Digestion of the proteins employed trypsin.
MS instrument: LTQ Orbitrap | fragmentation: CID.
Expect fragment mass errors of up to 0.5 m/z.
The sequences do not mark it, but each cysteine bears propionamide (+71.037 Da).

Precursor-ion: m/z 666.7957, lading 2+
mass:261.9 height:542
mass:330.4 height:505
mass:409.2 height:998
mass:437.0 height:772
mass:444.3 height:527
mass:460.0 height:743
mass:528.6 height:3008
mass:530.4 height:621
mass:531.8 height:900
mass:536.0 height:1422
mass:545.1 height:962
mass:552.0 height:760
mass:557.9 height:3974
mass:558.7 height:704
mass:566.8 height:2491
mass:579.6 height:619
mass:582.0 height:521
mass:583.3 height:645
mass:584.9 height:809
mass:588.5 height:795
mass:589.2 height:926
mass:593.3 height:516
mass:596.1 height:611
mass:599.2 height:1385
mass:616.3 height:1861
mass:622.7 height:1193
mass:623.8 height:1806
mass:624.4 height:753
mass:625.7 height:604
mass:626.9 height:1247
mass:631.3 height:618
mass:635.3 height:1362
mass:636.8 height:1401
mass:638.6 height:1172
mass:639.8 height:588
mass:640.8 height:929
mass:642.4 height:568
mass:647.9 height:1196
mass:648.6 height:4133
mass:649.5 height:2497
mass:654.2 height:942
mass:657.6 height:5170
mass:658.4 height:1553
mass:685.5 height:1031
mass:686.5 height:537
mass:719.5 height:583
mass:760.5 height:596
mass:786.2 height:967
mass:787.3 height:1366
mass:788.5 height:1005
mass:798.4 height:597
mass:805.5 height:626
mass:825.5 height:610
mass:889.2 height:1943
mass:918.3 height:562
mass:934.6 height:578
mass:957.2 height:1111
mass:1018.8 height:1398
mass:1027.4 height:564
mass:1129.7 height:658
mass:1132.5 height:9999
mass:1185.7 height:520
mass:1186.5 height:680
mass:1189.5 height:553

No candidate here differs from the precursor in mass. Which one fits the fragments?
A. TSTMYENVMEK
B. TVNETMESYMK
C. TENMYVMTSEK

B
In terms of matched b and y ions, the counts are 2 for A, 12 for B and 3 for C.

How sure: 99%
Fragment matches: y_4+ at 528.6, y_5+ at 657.6, y_8+ at 1018.8, y_9+ at 1132.5, y_9++ at 566.8, b_4+ at 444.3, b_7+ at 805.5, y_9-H2O++ at 557.9, y_5+ isotope at 658.4